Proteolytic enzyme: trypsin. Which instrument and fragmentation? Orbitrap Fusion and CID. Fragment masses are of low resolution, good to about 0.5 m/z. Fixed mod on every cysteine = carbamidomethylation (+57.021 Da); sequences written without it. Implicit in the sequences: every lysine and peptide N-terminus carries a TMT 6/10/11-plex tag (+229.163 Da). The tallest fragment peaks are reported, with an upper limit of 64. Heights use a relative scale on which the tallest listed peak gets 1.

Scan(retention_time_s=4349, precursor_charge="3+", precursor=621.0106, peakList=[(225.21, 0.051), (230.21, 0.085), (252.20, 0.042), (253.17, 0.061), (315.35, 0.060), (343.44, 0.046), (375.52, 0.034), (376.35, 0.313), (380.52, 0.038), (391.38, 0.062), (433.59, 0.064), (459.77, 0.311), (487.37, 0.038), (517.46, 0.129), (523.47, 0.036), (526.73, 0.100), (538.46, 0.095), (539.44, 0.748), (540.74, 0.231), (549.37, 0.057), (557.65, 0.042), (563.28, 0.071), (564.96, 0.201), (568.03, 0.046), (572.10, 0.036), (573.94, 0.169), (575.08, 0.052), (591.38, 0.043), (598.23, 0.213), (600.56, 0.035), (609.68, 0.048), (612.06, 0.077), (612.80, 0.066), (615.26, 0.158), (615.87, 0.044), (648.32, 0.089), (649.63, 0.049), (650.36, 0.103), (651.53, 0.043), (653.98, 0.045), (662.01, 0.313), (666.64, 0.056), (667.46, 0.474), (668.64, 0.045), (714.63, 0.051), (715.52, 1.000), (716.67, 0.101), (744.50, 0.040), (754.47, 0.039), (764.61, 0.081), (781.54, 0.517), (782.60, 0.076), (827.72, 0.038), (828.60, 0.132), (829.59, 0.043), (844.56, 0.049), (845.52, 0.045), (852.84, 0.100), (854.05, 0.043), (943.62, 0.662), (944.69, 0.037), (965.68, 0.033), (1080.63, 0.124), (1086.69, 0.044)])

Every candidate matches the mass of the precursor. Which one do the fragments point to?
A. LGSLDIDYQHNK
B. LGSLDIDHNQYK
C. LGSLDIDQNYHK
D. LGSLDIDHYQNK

B: LGSLDIDHNQYK. Ion matches (b and y): 10 for A, 18 for B, 10 for C and 14 for D.

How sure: secure, 99%
Fragment ions: 715.52 b5, 539.44 y2, 943.62 b7, 781.54 y4, 667.46 y3, 662.01 b10++, 376.35 y1, 540.74 b8++, 598.23 b9++, 564.96 y7-H2O++, 573.94 y7++, 615.26 p-H2O+++, 828.60 b6, 517.46 y6++, 1080.63 b8, 650.36 y3-NH3, 716.67 b5 isotope, 782.60 y4 isotope, 391.38 y4++, 315.35 a1, 343.44 b1, 668.64 y3 isotope, 829.59 b6 isotope, 651.53 y3-NH3 isotope, 487.37 b3, 944.69 b7 isotope, 600.56 b4